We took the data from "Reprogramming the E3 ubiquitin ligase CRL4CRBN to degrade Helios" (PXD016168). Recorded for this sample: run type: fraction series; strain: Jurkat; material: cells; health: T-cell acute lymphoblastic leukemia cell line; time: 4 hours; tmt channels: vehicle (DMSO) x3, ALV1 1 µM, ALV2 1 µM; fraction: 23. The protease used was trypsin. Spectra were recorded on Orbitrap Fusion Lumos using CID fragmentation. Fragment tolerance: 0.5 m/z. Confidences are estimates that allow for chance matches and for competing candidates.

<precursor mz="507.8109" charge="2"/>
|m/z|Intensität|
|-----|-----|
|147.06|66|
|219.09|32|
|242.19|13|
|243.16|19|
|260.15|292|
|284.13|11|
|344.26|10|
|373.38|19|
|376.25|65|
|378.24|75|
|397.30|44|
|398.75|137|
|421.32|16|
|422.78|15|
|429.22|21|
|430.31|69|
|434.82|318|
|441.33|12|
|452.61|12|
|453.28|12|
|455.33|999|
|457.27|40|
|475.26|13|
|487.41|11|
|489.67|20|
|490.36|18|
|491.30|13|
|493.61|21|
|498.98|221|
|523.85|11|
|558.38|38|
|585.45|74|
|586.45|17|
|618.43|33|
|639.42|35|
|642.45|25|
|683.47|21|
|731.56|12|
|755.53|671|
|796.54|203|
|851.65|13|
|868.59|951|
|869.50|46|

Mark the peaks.
147.06 is y1 | 260.15 is y2 | 430.31 is y4 | 558.38 is y5 | 457.27 is b2 | 585.45 is b3 | 642.45 is b4 | 755.53 is b5 | 868.59 is b6 | 429.22 is a2 | 498.98 is precursor-18^2+ | 586.45 is b3 13C | 869.50 is b6 13C

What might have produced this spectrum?
(+229.16)-NLQGLLQ
Assignment confidence: 99%

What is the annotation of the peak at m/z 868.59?
For m/z 868.59, the assignment is b6: the first 6 residues (NLQGLL), charge 1+.

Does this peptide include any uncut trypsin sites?
No missed sites.